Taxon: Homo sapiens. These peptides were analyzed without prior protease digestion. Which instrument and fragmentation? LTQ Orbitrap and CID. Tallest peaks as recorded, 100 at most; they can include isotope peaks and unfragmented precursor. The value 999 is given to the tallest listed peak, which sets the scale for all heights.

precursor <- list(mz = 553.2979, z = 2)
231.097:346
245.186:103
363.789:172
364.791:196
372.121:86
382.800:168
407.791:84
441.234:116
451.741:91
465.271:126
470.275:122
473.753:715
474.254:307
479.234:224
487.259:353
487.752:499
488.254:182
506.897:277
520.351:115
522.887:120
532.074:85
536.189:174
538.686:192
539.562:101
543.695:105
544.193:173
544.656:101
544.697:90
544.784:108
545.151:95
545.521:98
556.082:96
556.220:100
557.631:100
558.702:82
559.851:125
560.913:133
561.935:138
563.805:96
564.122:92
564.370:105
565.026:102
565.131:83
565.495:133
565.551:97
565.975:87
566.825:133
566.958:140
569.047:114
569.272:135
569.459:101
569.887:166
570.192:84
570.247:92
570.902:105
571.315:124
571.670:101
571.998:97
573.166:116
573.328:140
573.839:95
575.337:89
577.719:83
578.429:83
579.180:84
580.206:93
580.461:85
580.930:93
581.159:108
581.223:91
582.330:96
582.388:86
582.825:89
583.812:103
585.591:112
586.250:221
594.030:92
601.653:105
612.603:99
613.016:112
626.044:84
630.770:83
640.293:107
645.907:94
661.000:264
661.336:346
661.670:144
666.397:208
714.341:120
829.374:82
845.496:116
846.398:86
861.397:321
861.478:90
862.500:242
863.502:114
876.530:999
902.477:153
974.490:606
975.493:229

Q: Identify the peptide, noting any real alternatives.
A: NEDNLKFIL
Assignment confidence: 95%

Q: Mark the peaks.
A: 974.490 (b8), 487.752 (b8²⁺), 861.397 (b7), 862.500 (y7), 975.493 (b8 iso1), 479.234 (b8-NH3²⁺), 586.250 (b5), 488.254 (b8²⁺ iso1), 714.341 (b6), 520.351 (y4), 863.502 (y7 iso1), 544.784 (precursor-NH3²⁺), 245.186 (y2)

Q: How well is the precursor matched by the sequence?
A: m/z (calc) = 553.2980; error = -0.3 ppm.

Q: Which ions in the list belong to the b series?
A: b5, b6, b7 and b8.

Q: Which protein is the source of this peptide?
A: Ragulator complex protein LAMTOR2 (LAMTOR2, Q9Y2Q5), residues 65 to 73.